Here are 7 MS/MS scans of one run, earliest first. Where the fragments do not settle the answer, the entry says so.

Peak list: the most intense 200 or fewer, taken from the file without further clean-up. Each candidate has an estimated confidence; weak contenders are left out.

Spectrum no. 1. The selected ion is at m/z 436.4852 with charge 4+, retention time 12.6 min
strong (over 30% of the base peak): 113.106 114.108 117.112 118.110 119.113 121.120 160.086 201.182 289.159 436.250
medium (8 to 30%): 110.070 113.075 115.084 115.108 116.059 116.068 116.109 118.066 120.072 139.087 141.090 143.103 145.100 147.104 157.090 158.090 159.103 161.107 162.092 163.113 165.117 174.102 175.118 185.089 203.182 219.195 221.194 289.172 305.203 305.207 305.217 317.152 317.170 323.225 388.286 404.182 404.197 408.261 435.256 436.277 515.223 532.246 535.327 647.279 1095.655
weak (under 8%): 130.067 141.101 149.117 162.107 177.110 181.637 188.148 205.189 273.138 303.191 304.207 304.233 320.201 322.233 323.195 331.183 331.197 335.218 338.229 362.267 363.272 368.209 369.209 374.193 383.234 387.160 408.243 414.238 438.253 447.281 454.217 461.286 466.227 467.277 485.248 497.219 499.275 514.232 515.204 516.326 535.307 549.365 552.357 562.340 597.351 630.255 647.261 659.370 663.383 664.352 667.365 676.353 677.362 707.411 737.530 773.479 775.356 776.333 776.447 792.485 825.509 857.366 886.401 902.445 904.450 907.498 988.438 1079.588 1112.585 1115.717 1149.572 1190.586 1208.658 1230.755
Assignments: {"118.110": "reporter", "119.113": "reporter", "289.159": "y3", "117.112": "reporter", "113.106": "reporter", "121.120": "reporter", "114.108": "reporter", "116.109": "reporter", "158.090": "y1-NH3", "532.246": "y5", "515.223": "y5-NH3", "535.327": "b2", "175.118": "y1", "647.279": "y6", "408.261": "a1", "115.108": "reporter", "404.182": "y4", "387.160": "y4-NH3", "664.352": "b3", "1079.588": "y7", "1190.586": "y8-H2O", "514.232": "y5-H2O", "630.255": "y6-NH3", "776.447": "int(VEK(+304.21)D)", "597.351": "b5-H2O 2+"}
Sequence: (+304.21)-MVEK(+304.21)DQDGGR (prob. 99%)
Modified residues: an iTRAQ 8-plex tag on the N-terminus and an iTRAQ 8-plex tag on K4
Elemental formula: C58[13C]14H123N21[15N]2O24S
Mass error: -7.2 ppm

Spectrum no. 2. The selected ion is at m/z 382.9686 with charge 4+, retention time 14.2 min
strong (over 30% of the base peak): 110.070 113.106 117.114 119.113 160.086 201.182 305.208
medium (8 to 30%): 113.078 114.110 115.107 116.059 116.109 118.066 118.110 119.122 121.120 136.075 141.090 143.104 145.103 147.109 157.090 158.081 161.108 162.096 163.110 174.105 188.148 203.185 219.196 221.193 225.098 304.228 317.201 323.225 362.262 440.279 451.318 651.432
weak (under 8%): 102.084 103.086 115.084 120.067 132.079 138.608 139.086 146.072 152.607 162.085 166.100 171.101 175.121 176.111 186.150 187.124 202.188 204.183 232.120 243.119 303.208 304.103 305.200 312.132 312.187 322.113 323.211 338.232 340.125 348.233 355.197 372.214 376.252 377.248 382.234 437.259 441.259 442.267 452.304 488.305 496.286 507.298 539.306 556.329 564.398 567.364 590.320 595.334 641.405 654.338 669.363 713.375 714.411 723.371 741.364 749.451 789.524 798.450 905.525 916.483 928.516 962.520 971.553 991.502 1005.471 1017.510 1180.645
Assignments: {"117.114": "reporter", "110.070": "Imm-H", "119.113": "reporter", "113.106": "reporter", "118.110": "reporter", "116.109": "reporter", "136.075": "Imm-Y", "114.110": "reporter", "121.120": "reporter", "119.122": "reporter", "115.107": "reporter", "651.432": "y3", "451.318": "y1", "376.252": "b1", "564.398": "y2", "654.338": "b3", "723.371": "b4-H2O", "741.364": "b4", "713.375": "a4", "539.306": "b2"}
Sequence: (+304.21)-AYDSHSLK(+304.21) (prob. 99%)
Modified residues: an iTRAQ 8-plex tag on the N-terminus and an iTRAQ 8-plex tag on K8
Elemental formula: C54[13C]14H109N17[15N]2O20
Mass error: -3.5 ppm

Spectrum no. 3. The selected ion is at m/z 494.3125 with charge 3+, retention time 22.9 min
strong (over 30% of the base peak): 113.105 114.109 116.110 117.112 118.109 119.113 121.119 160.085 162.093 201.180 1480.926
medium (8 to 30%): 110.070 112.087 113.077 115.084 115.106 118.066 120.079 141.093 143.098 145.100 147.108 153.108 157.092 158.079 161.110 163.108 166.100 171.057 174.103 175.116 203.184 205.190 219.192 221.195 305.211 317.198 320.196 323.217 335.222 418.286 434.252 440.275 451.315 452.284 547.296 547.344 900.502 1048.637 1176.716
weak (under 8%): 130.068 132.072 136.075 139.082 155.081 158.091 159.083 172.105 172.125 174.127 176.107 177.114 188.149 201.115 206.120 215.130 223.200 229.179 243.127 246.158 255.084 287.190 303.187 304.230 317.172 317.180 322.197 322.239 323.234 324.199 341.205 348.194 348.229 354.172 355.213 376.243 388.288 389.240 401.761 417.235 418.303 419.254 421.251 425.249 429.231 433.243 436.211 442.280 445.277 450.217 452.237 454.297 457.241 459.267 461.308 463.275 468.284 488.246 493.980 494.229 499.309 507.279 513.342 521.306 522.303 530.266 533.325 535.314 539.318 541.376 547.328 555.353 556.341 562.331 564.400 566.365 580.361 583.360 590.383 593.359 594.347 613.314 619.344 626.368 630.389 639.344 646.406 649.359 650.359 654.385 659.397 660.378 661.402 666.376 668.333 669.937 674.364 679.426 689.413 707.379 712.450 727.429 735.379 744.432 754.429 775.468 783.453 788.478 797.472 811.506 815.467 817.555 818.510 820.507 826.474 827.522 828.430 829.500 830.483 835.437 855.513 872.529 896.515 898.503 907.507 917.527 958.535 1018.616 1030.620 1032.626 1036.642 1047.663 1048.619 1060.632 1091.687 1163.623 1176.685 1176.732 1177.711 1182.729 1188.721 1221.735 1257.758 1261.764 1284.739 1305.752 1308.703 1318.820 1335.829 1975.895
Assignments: {"118.109": "reporter", "119.113": "reporter", "113.105": "reporter", "117.112": "reporter", "1480.926": "p", "116.110": "reporter", "121.119": "reporter", "114.109": "reporter", "115.106": "reporter", "434.252": "b1", "451.315": "y1", "305.211": "tag ion", "900.502": "b5-NH3", "547.344": "b2", "112.087": "Imm-R-NH3", "564.400": "y2", "646.406": "b3", "1030.620": "b6", "459.267": "b5 2+", "679.426": "y3", "818.510": "y4-NH3", "401.761": "b4 2+", "917.527": "b5", "1047.663": "y6"}
Sequence: (+304.21)-EIVRDIK(+304.21) (prob. 90%)
Modified residues: an iTRAQ 8-plex tag on the N-terminus and an iTRAQ 8-plex tag on K7
Elemental formula: C52[13C]14H117N17[15N]2O18
Mass error: -5.2 ppm

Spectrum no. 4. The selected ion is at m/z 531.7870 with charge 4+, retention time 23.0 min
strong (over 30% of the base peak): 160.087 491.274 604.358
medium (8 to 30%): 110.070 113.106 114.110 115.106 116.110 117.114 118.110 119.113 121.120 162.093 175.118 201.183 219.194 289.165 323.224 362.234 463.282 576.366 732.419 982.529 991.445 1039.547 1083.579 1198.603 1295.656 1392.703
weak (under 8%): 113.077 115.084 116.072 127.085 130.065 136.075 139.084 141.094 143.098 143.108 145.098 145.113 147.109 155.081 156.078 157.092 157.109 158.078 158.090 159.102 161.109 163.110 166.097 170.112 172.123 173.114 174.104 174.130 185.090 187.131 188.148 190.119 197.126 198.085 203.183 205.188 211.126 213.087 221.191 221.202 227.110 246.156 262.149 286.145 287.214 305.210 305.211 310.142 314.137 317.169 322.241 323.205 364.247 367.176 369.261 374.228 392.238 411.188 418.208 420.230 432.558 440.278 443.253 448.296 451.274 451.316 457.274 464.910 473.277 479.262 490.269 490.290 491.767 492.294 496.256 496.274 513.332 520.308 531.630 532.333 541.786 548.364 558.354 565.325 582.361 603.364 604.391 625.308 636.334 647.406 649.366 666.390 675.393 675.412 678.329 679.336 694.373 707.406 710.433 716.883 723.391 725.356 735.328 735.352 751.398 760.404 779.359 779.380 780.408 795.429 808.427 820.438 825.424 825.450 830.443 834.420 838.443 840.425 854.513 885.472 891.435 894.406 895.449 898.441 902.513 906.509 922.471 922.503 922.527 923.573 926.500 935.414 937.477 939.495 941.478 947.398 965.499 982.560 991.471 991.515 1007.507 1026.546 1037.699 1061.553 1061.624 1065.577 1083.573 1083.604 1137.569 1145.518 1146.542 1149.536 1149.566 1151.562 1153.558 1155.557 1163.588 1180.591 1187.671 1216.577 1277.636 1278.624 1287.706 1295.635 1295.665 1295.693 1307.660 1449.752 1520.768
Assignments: {"114.110": "reporter", "119.113": "reporter", "118.110": "reporter", "117.114": "reporter", "115.106": "reporter", "732.419": "b4", "116.110": "reporter", "113.106": "reporter", "121.120": "reporter", "1392.703": "b10", "110.070": "Imm-H", "1449.752": "b11", "675.412": "y3", "451.316": "y1", "305.211": "tag ion", "1151.562": "y8", "464.910": "y10 3+", "780.408": "y12-NH3 2+", "906.509": "y6", "520.308": "a2", "723.391": "y11-H2O 2+"}
Sequence: (+304.21)-QDLAQLMNSSGSHK(+304.21) (prob. 45%)

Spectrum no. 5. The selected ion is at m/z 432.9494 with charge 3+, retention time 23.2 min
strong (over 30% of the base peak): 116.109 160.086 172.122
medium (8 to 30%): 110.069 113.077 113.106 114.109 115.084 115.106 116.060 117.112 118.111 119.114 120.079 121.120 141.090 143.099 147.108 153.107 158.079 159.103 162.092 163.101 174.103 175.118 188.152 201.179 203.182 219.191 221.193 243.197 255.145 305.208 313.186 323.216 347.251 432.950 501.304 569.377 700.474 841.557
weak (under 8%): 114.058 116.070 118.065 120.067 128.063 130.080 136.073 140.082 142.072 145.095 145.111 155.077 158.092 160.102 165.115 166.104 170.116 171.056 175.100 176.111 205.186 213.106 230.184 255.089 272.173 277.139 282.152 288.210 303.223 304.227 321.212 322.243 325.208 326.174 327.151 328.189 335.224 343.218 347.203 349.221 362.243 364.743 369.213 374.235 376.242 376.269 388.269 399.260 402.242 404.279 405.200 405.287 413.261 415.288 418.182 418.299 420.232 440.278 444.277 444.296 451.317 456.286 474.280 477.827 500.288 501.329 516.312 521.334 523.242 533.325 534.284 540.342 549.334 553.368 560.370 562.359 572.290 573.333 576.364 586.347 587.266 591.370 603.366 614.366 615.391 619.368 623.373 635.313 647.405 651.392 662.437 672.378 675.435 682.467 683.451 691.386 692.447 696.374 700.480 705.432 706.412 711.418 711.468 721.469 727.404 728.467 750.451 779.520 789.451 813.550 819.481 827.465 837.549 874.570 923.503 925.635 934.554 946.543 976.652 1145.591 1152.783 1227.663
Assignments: {"116.109": "reporter", "119.114": "reporter", "118.111": "reporter", "115.106": "reporter", "113.106": "reporter", "117.112": "reporter", "114.109": "reporter", "121.120": "reporter", "255.145": "y2-NH3", "841.557": "b5", "569.377": "y5", "432.950": "p 3+", "501.304": "b2-NH3", "175.118": "y1", "158.092": "y1-NH3", "728.467": "b4", "456.286": "y4", "272.173": "y2", "700.480": "a4", "477.827": "b6 2+", "615.391": "b3", "364.743": "b4 2+", "779.520": "y7", "682.467": "y6"}
Sequence: (+304.21)-RGPLLLAPR (prob. 90%)
Modified residues: an iTRAQ 8-plex tag on the N-terminus
Elemental formula: C52[13C]7H105N18[15N]O13
Mass error: -6.2 ppm

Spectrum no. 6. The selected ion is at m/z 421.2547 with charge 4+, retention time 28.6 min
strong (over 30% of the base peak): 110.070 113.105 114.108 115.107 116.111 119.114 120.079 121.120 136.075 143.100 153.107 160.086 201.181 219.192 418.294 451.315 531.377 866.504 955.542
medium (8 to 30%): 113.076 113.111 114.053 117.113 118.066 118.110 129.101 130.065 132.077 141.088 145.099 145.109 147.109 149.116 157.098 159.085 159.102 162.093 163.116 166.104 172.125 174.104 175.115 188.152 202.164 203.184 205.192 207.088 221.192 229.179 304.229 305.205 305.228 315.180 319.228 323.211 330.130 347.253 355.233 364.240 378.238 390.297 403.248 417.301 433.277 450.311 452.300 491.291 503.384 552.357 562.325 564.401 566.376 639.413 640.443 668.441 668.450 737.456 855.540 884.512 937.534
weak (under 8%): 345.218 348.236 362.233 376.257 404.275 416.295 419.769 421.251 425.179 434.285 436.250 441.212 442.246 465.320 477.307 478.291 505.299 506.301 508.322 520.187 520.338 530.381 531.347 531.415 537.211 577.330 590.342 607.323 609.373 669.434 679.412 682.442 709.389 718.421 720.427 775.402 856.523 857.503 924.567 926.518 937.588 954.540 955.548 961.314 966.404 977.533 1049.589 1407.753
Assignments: {"115.107": "reporter", "418.294": "b1", "110.070": "Imm-H", "451.315": "y1", "531.377": "b2", "136.075": "Imm-Y", "116.111": "reporter", "113.105": "reporter", "114.108": "reporter", "119.114": "reporter", "121.120": "reporter", "866.504": "b5-H2O", "955.542": "b6", "118.110": "reporter", "117.113": "reporter", "378.238": "b4 2+", "737.456": "b4-H2O", "884.512": "b5", "668.441": "b3", "503.384": "a2", "113.111": "reporter", "640.443": "a3", "390.297": "a1", "937.534": "b6-H2O", "364.240": "y3 2+", "564.401": "y2", "425.179": "int(HSEA)"}
Sequence: (+304.21)-LLHSEAYLK(+304.21) (prob. 99%)
Modified residues: an iTRAQ 8-plex tag on the N-terminus and an iTRAQ 8-plex tag on K9
Elemental formula: C64[13C]14H128N18[15N]2O20
Mass error: -7.5 ppm

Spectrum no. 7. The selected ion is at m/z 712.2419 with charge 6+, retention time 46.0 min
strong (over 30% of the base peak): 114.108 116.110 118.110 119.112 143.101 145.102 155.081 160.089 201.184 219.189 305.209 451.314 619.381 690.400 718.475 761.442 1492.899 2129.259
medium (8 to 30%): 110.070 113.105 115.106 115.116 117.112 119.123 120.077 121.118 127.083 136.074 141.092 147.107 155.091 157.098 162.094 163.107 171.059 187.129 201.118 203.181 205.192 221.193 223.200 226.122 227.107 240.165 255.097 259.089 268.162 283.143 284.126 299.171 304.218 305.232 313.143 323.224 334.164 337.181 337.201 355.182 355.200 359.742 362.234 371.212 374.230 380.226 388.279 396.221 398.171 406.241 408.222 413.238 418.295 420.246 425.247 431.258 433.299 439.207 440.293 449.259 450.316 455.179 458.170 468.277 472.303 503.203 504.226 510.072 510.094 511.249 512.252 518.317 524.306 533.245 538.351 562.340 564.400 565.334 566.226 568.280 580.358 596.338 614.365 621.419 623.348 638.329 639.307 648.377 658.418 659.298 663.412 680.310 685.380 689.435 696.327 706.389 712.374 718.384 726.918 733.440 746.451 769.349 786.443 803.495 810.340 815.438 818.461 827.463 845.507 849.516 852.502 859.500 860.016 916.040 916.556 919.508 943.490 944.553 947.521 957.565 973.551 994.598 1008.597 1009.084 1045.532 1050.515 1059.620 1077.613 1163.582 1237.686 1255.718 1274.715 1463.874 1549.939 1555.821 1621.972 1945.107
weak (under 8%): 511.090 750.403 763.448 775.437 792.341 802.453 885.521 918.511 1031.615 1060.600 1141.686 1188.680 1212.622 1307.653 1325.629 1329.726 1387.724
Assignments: {"451.314": "y1", "718.475": "y4", "690.400": "b5", "118.110": "reporter", "1492.899": "b10", "619.381": "b4", "761.442": "b6", "114.108": "reporter", "119.112": "reporter", "305.209": "tag ion", "2129.259": "b18", "116.110": "reporter", "113.105": "reporter", "947.521": "b8", "115.106": "reporter", "117.112": "reporter", "1008.597": "b17 2+", "621.419": "y3", "562.340": "b3", "596.338": "int(PGISIQ)", "121.118": "reporter", "849.516": "y5", "468.277": "int(PGISI)", "818.461": "b7", "859.500": "b13 2+", "1549.939": "b11", "449.259": "b2", "115.116": "reporter", "359.742": "y4 2+", "1945.107": "b16", "362.234": "b1", "431.258": "b2-H2O", "916.040": "b14 2+", "944.553": "b15 2+", "564.400": "y2", "658.418": "int(K(+304.21)GPA)", "268.162": "int(LPG)", "299.171": "int(IQG)", "396.221": "int(IQGP)", "511.249": "int(PEGNL)", "919.508": "a8", "639.307": "int(PEGNLQ)", "1060.600": "b9"}
Sequence: (+304.21)-GSLGAAGELK(+304.21)GPAIGGALPGISIQGPEGNLQMPGIK(+304.21) (prob. 95%)
Modified residues: an iTRAQ 8-plex tag on the N-terminus, an iTRAQ 8-plex tag on K10 and an iTRAQ 8-plex tag on K36
Elemental formula: C168[13C]21H319N50[15N]3O55S
Mass error: -1.2 ppm

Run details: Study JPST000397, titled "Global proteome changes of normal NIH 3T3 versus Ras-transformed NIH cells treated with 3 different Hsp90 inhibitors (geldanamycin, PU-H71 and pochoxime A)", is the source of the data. Sample organism: Mus musculus. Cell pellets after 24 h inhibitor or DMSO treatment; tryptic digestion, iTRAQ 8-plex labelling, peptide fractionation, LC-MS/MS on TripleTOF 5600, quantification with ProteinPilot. Sample conditions: material: cultured fibroblast cells; time: 24 h treatment; medium: DMEM with 10% fetal bovine serum; mixed in run: normal NIH-3T3 and Ras-transformed NIH-3T3 cells treated with vehicle (DMSO), geldanamycin, PU-H71 or pochoxime A. Proteolysis was carried out with trypsin. The instrument in this experiment was TripleTOF 5600.